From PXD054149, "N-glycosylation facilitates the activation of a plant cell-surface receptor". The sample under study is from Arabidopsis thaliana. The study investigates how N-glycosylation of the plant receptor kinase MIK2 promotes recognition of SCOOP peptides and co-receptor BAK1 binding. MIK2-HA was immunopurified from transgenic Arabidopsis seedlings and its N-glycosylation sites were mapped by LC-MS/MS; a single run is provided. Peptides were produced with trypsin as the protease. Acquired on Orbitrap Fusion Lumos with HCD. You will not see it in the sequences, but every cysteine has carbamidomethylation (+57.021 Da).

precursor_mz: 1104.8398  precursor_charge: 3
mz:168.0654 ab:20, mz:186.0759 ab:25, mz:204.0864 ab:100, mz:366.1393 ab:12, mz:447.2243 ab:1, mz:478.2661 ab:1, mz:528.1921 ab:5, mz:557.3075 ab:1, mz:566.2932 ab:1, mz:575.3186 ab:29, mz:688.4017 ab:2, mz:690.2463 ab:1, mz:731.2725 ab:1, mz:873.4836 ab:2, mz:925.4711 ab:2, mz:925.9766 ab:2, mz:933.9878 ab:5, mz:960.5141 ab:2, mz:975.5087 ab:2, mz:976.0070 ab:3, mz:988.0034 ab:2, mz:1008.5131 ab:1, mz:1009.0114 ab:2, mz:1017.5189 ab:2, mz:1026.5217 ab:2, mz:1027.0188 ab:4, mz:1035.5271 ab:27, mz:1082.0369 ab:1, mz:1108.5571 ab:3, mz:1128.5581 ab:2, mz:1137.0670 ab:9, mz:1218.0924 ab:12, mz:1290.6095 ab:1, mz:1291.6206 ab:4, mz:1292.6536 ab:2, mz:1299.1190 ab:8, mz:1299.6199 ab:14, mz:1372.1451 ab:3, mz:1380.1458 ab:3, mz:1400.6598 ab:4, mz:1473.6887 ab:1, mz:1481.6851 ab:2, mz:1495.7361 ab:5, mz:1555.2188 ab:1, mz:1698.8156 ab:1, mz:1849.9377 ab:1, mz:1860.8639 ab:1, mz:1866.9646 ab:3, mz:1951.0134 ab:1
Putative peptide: LDLSHNN(+1444.53)LSGQIPPSFK isolated at M+1, probability 0.90
Theoretical neutral mass: 3310.4974 Da
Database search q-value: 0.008
Precursor neutral mass: 3311.498 Da (M+1 peak)
Fragment matches:
m/z 168.07: ox HexNAc-2H2O
m/z 186.08: ox HexNAc-H2O
m/z 204.09: ox HexNAc
m/z 366.14: ox HexHexNAc
m/z 478.27: y4
m/z 528.19: ox Hex2HexNAc
m/z 557.31: y5-H2O
m/z 566.29: b5
m/z 575.32: y5
m/z 688.40: y6
m/z 873.48: y8
m/z 933.99: Y0²⁺
m/z 960.51: y9
m/z 1035.53: Y1²⁺
m/z 1108.56: Y1+Fuc²⁺
m/z 1137.07: Y2²⁺
m/z 1218.09: Y3²⁺
m/z 1292.65: b12
m/z 1299.12: Y4²⁺
m/z 1299.62: Y4²⁺+i
m/z 1380.15: Y5²⁺
m/z 1866.96: Y0